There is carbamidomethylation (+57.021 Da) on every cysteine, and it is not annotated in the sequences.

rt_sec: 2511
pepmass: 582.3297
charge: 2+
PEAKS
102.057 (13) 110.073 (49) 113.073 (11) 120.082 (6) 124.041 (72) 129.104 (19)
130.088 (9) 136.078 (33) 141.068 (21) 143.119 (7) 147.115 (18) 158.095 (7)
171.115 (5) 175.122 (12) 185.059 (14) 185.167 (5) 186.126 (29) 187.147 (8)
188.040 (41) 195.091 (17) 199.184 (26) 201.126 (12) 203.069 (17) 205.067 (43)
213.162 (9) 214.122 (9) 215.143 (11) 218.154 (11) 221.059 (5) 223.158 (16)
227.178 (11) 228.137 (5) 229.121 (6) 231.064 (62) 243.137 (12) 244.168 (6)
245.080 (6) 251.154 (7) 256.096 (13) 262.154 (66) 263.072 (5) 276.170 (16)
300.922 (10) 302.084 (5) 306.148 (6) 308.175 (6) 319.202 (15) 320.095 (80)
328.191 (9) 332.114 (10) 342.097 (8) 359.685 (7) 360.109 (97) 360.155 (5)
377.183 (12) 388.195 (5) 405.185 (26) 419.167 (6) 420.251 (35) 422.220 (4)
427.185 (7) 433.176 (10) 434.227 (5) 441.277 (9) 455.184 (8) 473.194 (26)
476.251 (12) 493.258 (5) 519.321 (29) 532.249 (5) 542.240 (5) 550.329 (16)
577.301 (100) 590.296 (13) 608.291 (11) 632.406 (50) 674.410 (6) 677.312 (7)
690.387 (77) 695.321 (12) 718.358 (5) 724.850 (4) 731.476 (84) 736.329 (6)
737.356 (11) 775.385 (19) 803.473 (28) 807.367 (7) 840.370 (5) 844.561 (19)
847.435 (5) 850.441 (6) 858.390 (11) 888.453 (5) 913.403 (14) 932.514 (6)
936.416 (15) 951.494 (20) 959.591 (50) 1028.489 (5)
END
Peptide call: GM[Oxidation]DIVIVTTAK
Estimated confidence: very strong, 99%
Modifications: oxidation on M2; Elemental formula: C50H90N12O17S; Calculated monoisotopic mass: 1162.6268 Da; Explained intensity: 32%; Bond coverage: 9 of 10; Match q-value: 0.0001; Source protein: Large ribosomal subunit protein uL5 (rplE, A0AAW9KBD3); Location: 151-161; Precursor neutral mass: 1162.645 Da; Residues whose order the peaks leave open: G1-M2
Assignments: y1 = 147.12, y2 = 218.15, y3 = 319.20, y4 = 420.25, y5 = 519.32, y6 = 632.41, y7 = 731.48, y8 = 844.56, y9 = 959.59, b2 = 205.07, b3 = 320.10, b4 = 433.18, b5 = 532.25, y1-H2O = 129.10, y1-NH3 = 130.09, y2-NH3 = 201.13, b2-CH4SO = 141.07, b3-CH4SO = 256.10, b3-H2O = 302.08, a4 = 405.19, p-CH4SO(2+) = 550.33, internal-DIV = 328.19, internal-DIVI = 441.28
Likely interfering peptide: DDELITVDSR (2+, m/z 581.79): y1 = 175.12, b2 = 231.06, y2 = 262.15, b3 = 360.11, y3 = 377.18, b4 = 473.19, y4 = 476.25, y5 = 577.30, y6 = 690.39, y7 = 803.47, y8 = 932.51

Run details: Recorded for this sample: material: bacterial cells; medium: meat simulation medium; time: exponential growth phase. The peptides come from proteins digested with trypsin. The instrument in this experiment was Q Exactive HF-X; ions were fragmented by HCD.